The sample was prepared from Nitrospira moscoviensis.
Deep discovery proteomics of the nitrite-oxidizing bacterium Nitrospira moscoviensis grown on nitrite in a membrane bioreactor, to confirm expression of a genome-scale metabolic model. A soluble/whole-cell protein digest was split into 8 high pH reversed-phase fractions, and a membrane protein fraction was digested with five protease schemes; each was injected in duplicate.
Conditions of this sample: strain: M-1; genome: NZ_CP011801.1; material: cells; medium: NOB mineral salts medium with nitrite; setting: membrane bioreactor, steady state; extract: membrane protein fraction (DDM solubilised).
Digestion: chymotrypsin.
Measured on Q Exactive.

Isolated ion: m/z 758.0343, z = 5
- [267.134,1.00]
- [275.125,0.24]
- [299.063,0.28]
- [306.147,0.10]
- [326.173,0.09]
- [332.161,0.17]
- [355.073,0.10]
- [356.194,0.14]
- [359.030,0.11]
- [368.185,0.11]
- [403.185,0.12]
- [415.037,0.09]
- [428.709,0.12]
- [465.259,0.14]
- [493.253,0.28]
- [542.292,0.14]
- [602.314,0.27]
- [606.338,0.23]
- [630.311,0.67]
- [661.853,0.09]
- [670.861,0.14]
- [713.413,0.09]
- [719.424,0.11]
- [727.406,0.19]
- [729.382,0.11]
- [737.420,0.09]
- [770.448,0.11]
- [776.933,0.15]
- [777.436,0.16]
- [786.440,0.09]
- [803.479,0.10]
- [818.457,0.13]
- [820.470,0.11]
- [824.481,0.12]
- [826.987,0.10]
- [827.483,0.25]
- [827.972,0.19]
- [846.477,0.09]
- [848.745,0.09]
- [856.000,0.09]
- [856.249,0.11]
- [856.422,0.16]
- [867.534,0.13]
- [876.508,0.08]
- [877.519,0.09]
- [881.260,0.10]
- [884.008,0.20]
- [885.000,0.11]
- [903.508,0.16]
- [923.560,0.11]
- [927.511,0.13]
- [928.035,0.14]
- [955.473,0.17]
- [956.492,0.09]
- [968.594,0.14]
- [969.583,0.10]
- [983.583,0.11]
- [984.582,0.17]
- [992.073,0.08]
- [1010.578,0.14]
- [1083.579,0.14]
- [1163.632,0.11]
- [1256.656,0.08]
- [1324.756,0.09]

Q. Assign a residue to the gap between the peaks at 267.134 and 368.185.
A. Spacing 101.051 -> threonine (T), residue mass 101.048.

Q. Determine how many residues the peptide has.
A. Residue count: 33.

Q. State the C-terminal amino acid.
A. The residue is phenylalanine (F).

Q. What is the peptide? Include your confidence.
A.
* VQQHHPEVKKEIVTISKIDDKVGGRLKEIITTF | 99%

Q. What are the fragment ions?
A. y2 = 267.134, y3 = 368.185, y15²⁺ = 846.477, y18²⁺ = 1010.578, b3 = 356.194, b4 = 493.253, b5 = 630.311, b7 = 856.422, b7²⁺ = 428.709, b8 = 955.473, b9 = 1083.579, b9²⁺ = 542.292, b10²⁺ = 606.338, b11²⁺ = 670.861, b12²⁺ = 727.406, b13²⁺ = 776.933, b15²⁺ = 884.008, b16²⁺ = 927.511, b19³⁺ = 737.420, b21³⁺ = 818.457, b11-H2O²⁺ = 661.853, a4 = 465.259, int HH = 275.125, int PEV = 326.173, int QHH = 403.185, b13²⁺+i = 777.436

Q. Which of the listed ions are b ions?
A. b3, b4, b5, b7, b8, b9, b10, b11, b12, b13, b15, b16, b19 and b21.